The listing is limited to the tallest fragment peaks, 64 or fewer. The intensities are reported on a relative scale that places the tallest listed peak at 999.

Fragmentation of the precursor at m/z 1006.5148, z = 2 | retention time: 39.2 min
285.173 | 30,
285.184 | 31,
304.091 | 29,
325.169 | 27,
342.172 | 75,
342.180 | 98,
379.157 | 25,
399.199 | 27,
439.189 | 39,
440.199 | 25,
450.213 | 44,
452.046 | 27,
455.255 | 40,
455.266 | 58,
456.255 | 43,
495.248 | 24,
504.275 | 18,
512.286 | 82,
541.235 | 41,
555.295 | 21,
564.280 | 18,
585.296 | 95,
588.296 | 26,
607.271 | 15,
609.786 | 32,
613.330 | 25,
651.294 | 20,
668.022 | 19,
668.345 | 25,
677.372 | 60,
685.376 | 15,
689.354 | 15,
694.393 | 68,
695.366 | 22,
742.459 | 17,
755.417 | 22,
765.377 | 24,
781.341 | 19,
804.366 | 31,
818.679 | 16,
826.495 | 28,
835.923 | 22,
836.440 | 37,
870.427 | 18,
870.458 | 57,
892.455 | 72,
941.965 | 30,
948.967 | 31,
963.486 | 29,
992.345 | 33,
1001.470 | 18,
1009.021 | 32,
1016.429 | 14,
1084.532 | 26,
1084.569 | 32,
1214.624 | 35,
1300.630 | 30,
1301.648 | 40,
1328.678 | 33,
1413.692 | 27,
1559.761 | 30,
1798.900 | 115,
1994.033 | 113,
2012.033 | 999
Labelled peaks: 342.18: b3, 455.27: b4, 456.26: y4, 495.25: b5-NH3, 512.29: b5, 585.30: y5, 694.39: b7-H2O, 695.37: b7-NH3, 755.42: y7, 835.92: y16²⁺, 870.43: y8, 1084.57: y10, 1300.63: y12, 1328.68: b13, 1798.90: y17, 2012.03: prec
Putative IDs:
  VNQIGSLSETLDAVETAHK	99%
Monoisotopic mass: 2011.0222 Da
Bonds covered: 11 of 18
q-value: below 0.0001
Protein: Enolase (eno, Q57D07)
Location: 337-355
Taxon: Brucella abortus
Measured neutral mass: 2011.015 Da
Order not shown by the fragments: V1-N2, S6-L7, S8-E9, T10-L11, T16-K19

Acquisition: Biological source: Brucella abortus. The sample: material: cell lysate; extract: Strep-tag affinity pull-down of MpcA (MagStrep XT beads). Enzyme used for proteolysis: trypsin. Data acquired on timsTOF Pro.